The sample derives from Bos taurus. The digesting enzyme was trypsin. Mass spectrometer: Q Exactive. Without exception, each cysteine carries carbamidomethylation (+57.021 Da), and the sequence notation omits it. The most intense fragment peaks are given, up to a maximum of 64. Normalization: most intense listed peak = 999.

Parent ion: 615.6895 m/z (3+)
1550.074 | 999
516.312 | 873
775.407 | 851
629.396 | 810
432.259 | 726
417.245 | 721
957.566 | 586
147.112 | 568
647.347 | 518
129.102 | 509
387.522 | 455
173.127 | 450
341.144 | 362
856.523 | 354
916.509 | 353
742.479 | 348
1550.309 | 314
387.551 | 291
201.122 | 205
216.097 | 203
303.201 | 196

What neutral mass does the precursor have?
1844.047 Da, which is the difference m/z − 1.00728 multiplied by 3.

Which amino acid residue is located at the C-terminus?
K (lysine).

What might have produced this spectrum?
KGFVSQQLTNLLVNGVK
Probability: 0.99

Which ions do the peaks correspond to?
147.112 -> y1 | 303.201 -> y3 | 417.245 -> y4 | 516.312 -> y5 | 629.396 -> y6 | 742.479 -> y7 | 856.523 -> y8 | 957.566 -> y9 | 432.259 -> b4 | 647.347 -> b6 | 775.407 -> b7 | 129.102 -> y1-H2O | 216.097 -> int SQ